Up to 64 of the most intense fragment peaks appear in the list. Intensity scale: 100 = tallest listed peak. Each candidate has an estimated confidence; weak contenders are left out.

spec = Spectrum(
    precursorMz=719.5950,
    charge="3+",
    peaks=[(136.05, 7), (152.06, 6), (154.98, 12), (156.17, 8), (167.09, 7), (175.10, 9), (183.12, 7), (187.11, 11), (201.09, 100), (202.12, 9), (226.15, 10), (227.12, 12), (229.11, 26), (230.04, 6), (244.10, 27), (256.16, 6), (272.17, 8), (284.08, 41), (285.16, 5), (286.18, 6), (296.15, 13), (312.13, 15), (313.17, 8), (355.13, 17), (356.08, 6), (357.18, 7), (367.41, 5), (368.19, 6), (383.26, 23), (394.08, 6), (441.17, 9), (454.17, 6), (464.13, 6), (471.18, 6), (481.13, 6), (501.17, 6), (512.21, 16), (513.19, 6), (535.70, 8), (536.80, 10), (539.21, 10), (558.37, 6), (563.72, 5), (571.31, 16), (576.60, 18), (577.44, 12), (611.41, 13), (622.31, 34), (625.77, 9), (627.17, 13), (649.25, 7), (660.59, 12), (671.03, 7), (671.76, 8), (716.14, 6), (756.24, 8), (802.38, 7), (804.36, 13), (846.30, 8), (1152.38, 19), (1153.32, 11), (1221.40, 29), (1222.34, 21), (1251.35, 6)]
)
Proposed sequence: DLEPGEVPS(+79.97)DS(+79.97)DEDAEHR [99%]
Modified residues: phosphorylation on S9 and phosphorylation on S11 | Formula: C80H123N23O43P2 | Monoisotopic mass: 2155.7620 Da | Share of listed intensity explained: 27% | From protein: Msx2-interacting protein (Spen, Q62504) | Position in protein: 1387-1404 | Organism: Mus musculus | Neutral mass: 2155.763 Da
Fragment matches:
175.10	y1
201.09	a2
229.11	b2
312.13	y2
441.17	y3
454.17	b9-H3PO4 2+
471.18	y8-H3PO4 2+
512.21	y4 or b5
627.17	y5
660.59	y10 2+
756.24	y6

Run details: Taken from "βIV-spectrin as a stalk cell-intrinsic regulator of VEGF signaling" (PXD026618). Source organism: Mus musculus. The study asks how the cytoskeletal protein betaIV-spectrin regulates sprouting angiogenesis and VEGF receptor 2 signaling. Proteomes and phosphoproteomes of control and betaIV-spectrin knockdown (shRNA) mouse embryonic endothelial cells were compared by label-free LC-MS/MS. Note that the instrument was Orbitrap Fusion Lumos. Low-resolution MS/MS; allow 0.5 m/z on fragment masses.